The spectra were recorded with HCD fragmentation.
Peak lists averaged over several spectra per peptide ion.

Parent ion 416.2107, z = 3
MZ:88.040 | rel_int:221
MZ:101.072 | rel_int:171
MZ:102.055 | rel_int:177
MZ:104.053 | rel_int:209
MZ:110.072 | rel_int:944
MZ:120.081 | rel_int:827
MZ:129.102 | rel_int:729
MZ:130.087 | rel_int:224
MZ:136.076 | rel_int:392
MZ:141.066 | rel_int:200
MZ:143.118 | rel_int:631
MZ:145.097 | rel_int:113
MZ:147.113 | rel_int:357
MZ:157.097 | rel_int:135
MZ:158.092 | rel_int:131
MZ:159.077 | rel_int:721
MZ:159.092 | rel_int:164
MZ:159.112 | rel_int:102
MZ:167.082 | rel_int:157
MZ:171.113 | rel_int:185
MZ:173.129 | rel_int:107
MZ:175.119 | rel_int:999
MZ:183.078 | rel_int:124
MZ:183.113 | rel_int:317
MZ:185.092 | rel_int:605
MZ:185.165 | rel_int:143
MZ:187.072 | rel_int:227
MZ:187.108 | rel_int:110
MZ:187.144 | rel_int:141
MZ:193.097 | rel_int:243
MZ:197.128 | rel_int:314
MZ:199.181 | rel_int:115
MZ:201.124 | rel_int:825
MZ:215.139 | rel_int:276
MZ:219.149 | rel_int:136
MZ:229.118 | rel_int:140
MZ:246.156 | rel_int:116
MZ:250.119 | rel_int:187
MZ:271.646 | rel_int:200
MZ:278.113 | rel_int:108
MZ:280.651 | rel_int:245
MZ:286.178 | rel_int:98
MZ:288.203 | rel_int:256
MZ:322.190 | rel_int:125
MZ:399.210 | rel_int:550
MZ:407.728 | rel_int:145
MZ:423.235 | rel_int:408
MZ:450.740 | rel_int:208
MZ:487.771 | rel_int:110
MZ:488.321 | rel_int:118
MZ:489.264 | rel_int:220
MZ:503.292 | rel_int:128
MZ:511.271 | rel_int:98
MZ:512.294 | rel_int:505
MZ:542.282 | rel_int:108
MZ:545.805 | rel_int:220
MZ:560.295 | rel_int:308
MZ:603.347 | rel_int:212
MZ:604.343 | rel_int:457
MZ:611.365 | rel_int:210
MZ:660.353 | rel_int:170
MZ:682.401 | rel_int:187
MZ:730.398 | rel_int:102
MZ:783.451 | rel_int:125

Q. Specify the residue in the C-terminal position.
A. Arginine, R.

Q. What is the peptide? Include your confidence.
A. {"DAGY(+57.02)TAVISHR": 0.99}

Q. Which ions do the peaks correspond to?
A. y1 (175.119) | y3 (399.210) | y4 (512.294) | y5 (611.365) | y6 (682.401) | y7 (783.451) | b2 (187.072) | y1-NH3 (158.092) | a1 (88.040) | a2 (159.077) | imm H (110.072) | imm Y (136.076)

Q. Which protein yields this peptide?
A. Enolase (eno, P0A6P9), residues 361 to 371.

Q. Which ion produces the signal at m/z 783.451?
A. The signal at m/z 783.451 corresponds to y7, namely the last 7 residues (TAVISHR), charge 1+.